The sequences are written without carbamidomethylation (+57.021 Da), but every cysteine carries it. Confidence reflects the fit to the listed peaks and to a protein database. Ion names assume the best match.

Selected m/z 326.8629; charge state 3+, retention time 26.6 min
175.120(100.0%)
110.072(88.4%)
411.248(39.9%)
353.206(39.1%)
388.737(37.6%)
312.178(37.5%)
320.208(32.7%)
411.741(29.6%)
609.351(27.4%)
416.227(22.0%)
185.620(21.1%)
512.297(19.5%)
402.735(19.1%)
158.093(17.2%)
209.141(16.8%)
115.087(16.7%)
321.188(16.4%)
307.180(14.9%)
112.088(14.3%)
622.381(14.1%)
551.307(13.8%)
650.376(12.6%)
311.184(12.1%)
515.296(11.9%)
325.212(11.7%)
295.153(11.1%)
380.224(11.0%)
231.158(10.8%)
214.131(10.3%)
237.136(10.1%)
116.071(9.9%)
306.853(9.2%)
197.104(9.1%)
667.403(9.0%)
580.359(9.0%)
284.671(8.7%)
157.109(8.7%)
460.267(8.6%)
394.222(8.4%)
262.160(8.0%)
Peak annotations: imm(H) = 110.072, imm(R-NH3) = 112.088, y1-H2O = 157.109, y1-NH3 = 158.093, y1 = 175.120, b3++ = 185.620, b2-NH3 = 197.104, int VH-CO = 209.141, b2 = 214.131, int VH = 237.136, b5++ = 284.671, y2-NH3 = 295.153, int GRP = 311.184, y2 = 312.178, prec-NH3+++ = 321.188, b3-NH3 = 353.206, y3-NH3 = 394.222, b7++ = 402.735, y3 = 411.248, y7++ = 411.741, y4 = 512.297, b5-NH3 = 551.307, y5 = 609.351, b6-NH3 = 650.376, b6 = 667.403
Ranking:
1. RGRPTVHR: 99%
Elemental formula: C40H71N19O10 | Intensity explained: 72% | Bonds covered: 7 of 7 | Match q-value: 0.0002 | From protein: Farnesyltranstransferase protein (RHE_PD00244, Q8KLD2) | Protein positions: 102-109 | Species: Rhizobium etli | Neutral mass: 977.567 Da

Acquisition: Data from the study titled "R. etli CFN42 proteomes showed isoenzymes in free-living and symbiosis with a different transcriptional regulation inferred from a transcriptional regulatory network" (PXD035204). Derived from Rhizobium etli CFN 42. Recorded for this sample: strain: CFN42; material: bacteroids from root nodules; setting: symbiosis with Phaseolus vulgaris; time: 18 days post-inoculation. Digested with trypsin. Fragment spectra were generated by HCD and measured on LTQ.